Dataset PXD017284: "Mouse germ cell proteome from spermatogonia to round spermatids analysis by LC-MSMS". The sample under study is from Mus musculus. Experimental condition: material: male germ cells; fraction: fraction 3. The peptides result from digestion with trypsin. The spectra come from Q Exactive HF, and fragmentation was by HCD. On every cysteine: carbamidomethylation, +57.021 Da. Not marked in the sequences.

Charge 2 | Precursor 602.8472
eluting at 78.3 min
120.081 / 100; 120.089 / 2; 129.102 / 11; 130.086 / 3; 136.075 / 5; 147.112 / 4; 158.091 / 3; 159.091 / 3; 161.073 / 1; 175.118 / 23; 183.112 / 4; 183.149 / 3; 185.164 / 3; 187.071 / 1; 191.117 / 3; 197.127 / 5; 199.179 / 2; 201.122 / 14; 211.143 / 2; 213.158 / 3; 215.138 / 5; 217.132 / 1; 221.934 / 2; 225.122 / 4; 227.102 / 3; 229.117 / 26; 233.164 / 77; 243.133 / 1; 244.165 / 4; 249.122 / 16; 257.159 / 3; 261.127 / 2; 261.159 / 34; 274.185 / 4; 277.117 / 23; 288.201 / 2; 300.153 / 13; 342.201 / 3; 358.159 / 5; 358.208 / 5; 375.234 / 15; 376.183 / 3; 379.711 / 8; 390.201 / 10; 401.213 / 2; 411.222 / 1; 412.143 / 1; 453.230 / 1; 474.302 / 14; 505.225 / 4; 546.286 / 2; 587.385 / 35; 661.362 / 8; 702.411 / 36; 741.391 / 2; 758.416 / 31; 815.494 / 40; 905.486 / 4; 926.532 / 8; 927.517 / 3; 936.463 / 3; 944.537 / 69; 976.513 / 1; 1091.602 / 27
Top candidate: IFELDLVTVR [confident]
Elemental formula: C56H93N13O16; Mass error: -5.4 ppm; Bonds covered: 9 of 9; Taxon: Mus musculus; Neutral mass: 1203.680 Da
Fragment ions: Imm-F = 120.081, y1-NH3 = 158.091, y1 = 175.118, int VT-H2O = 183.112, int LV-CO = 185.164, int VT = 201.122, int LV = 213.158, int EL-CO = 215.138, int EL-H2O = 225.122, int LD = 229.117, a2 = 233.164, int EL = 243.133, int FE-CO = 249.122, y2-NH3 = 257.159, b2 = 261.159, y2 = 274.185, int FE = 277.117, int LDL = 342.201, int ELD = 358.159, y3-NH3 = 358.208, y3 = 375.234, b3 = 390.201, y4 = 474.302, int FELD = 505.225, y5 = 587.385, y6 = 702.411, y7 = 815.494, y8-H2O = 926.532, y8-NH3 = 927.517, y8 = 944.537, y9 = 1091.602